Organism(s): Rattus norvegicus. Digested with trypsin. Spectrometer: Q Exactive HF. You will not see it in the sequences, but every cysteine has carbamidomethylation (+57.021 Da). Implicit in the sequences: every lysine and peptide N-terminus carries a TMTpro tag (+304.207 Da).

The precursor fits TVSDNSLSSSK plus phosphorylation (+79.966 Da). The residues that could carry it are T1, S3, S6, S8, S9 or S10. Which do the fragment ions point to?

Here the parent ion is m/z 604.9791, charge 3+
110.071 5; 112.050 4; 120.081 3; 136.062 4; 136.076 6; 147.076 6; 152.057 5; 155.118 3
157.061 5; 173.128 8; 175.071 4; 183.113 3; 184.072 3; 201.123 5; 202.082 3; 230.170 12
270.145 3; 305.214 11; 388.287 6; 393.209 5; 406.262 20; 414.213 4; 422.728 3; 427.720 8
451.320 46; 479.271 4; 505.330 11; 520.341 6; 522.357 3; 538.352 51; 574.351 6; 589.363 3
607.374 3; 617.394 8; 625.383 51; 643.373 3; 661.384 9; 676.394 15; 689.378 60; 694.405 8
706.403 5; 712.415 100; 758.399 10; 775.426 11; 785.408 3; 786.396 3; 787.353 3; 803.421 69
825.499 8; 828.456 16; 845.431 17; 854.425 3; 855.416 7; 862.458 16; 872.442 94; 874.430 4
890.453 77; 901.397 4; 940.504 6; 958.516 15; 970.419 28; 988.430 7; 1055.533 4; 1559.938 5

When tested against b1 at 406.262 and b2 at 505.330, the placement at S3 holds and the placement at T1 does not. Looking at b4 at 787.353 and b5 at 901.397, the match is with S3, not with S6. y4 at 712.415, y5 at 825.499 and b6 at 988.430 can be explained by S3 but not by S8. Site assignment: S3 (TVS[Phospho]DNSLSSSK).

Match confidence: very strong, 99%
Fragment matches: internal SS-CO 147.08, internal SS-H2O 157.06, internal SL-CO 173.13, internal SS 175.07, internal SL-H2O 183.11, internal NS-H2O 184.07, internal SL 201.12, internal NS 202.08, intact tag 305.21, b1 406.26, y1 451.32, b2 505.33, y2-H2O 520.34, y2 538.35, b3-H3PO4 574.35, y3-H2O 607.37, y3 625.38, b4-H3PO4 689.38, y4-H2O 694.41, y4 712.42, b4 787.35, b5-H3PO4 803.42, y5 825.50, b6-H3PO4 890.45, b5 901.40, b6-H2O 970.42, b6 988.43